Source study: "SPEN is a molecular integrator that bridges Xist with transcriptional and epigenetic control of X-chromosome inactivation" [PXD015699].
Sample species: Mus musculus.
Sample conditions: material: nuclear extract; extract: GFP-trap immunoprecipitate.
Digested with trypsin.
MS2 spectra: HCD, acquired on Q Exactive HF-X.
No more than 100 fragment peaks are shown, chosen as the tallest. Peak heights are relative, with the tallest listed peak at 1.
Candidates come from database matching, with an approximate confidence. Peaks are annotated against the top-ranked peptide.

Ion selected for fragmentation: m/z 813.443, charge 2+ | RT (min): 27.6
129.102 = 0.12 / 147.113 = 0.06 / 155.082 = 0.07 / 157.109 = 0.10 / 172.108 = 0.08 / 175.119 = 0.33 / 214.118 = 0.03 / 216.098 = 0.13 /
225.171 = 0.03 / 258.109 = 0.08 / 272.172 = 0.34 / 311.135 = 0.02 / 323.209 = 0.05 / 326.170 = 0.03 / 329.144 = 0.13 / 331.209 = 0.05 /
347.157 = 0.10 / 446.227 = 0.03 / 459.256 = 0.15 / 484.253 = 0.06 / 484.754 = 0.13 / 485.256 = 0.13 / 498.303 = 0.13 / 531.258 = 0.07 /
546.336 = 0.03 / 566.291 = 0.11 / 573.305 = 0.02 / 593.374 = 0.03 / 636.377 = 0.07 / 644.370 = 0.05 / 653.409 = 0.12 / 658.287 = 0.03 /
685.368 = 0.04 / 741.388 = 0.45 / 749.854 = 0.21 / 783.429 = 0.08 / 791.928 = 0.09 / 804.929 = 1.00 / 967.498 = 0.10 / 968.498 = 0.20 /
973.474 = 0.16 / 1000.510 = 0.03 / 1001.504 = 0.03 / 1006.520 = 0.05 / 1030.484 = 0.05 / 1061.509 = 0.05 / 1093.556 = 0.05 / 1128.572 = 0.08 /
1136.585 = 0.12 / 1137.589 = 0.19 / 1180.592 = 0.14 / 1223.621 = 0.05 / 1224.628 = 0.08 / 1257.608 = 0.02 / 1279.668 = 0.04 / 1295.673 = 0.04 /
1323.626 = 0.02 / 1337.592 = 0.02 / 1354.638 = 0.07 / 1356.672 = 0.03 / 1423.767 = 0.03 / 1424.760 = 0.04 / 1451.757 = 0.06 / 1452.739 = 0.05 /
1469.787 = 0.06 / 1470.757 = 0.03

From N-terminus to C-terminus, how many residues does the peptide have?
A total of 14 residues.

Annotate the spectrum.
  175.119 y1 +R
  331.209 y3 +GV
  653.409 y6 +PPK
  1000.510 y9 +DTM
  1128.572 y10 +Q
  1257.608 y11 +E
  1356.672 y12 +V
  1469.787 y13 +I
  498.303 b4
  741.388 b6 +QD
  973.474 b8 +TM
  1295.673 b11 +PPK
  1451.757 b13 +GV
  157.109 y1-H2O
  636.377 y6-NH3
  1452.739 y13-NH3
  1423.767 a13
  804.929 precursor-NH3(2+)
  258.109 int. EQ
  323.209 int. PPK
  1424.760 a13 13C

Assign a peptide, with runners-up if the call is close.
1) RIVEQDTMPPKGVR [0.99]

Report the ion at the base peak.
m/z 804.929 corresponds to precursor-NH3(2+), i.e. the whole peptide after loss of ammonia.

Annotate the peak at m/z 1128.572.
m/z 1128.572 is identified as y10, representing the last 10 residues (QDTMPPKGVR), charge 1+.

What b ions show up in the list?
b4, b6, b8, b11 and b13.